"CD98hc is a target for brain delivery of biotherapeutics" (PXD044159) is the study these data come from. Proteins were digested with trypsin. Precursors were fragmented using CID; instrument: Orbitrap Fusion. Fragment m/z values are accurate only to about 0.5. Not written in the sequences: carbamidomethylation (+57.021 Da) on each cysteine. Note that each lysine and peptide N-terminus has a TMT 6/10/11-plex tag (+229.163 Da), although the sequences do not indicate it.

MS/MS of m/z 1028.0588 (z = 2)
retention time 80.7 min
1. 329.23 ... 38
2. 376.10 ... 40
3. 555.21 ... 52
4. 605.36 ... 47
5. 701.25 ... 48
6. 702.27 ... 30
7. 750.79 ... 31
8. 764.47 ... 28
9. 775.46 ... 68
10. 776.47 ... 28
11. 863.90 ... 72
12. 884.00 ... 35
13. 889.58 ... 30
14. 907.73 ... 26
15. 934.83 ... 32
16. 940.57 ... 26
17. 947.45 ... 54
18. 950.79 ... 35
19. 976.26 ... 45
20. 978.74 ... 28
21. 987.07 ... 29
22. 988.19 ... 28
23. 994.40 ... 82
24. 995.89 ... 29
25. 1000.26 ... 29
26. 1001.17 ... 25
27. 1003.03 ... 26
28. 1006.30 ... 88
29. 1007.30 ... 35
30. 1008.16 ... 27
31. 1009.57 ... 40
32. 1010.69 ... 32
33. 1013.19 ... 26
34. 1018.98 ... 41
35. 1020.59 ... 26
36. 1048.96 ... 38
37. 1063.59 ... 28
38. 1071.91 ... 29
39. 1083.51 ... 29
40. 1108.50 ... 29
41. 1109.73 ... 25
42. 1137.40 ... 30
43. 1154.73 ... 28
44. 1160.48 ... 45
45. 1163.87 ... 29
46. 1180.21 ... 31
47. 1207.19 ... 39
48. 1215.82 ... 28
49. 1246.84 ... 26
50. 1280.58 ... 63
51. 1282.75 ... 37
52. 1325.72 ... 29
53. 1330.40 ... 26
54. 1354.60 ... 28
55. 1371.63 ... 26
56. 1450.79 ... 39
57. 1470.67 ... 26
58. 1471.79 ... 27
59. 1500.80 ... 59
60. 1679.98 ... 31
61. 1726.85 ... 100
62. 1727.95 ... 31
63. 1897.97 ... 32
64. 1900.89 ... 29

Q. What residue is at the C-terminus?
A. Lysine, K.

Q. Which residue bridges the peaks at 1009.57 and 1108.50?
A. The distance between the peaks is 98.93, which fits the residue mass of valine (V), 99.07.

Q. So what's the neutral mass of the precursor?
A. Using (m/z − 1.00728) × 2, the mass is 2054.103 Da.

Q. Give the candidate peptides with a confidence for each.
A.
- VPEPNENVGDAVQTK	99%

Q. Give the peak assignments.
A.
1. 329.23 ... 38 [b1+]
2. 376.10 ... 40 [y1+]
3. 555.21 ... 52 [b3+]
4. 605.36 ... 47 [y3+]
5. 701.25 ... 48 [?]
6. 702.27 ... 30 [?]
7. 750.79 ... 31 [y12++]
8. 764.47 ... 28 [?]
9. 775.46 ... 68 [y5+]
10. 776.47 ... 28 [y5+ M+1]
11. 863.90 ... 72 [y14++]
12. 884.00 ... 35 [?]
13. 889.58 ... 30 [?]
14. 907.73 ... 26 [?]
15. 934.83 ... 32 [?]
16. 940.57 ... 26 [?]
17. 947.45 ... 54 [y7+]
18. 950.79 ... 35 [?]
19. 976.26 ... 45 [?]
20. 978.74 ... 28 [?]
21. 987.07 ... 29 [?]
22. 988.19 ... 28 [?]
23. 994.40 ... 82 [?]
24. 995.89 ... 29 [?]
25. 1000.26 ... 29 [?]
26. 1001.17 ... 25 [?]
27. 1003.03 ... 26 [?]
28. 1006.30 ... 88 [?]
29. 1007.30 ... 35 [?]
30. 1008.16 ... 27 [?]
31. 1009.57 ... 40 [b7+]
32. 1010.69 ... 32 [b7+ M+1]
33. 1013.19 ... 26 [?]
34. 1018.98 ... 41 [parent-H2O++]
35. 1020.59 ... 26 [?]
36. 1048.96 ... 38 [?]
37. 1063.59 ... 28 [?]
38. 1071.91 ... 29 [?]
39. 1083.51 ... 29 [?]
40. 1108.50 ... 29 [b8+]
41. 1109.73 ... 25 [?]
42. 1137.40 ... 30 [?]
43. 1154.73 ... 28 [?]
44. 1160.48 ... 45 [y9+]
45. 1163.87 ... 29 [?]
46. 1180.21 ... 31 [?]
47. 1207.19 ... 39 [?]
48. 1215.82 ... 28 [?]
49. 1246.84 ... 26 [?]
50. 1280.58 ... 63 [b10+]
51. 1282.75 ... 37 [?]
52. 1325.72 ... 29 [?]
53. 1330.40 ... 26 [?]
54. 1354.60 ... 28 [?]
55. 1371.63 ... 26 [?]
56. 1450.79 ... 39 [b12+]
57. 1470.67 ... 26 [?]
58. 1471.79 ... 27 [?]
59. 1500.80 ... 59 [y12+]
60. 1679.98 ... 31 [b14+]
61. 1726.85 ... 100 [y14+]
62. 1727.95 ... 31 [y14+ M+1]
63. 1897.97 ... 32 [?]
64. 1900.89 ... 29 [?]

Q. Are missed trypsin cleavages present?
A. Zero missed sites.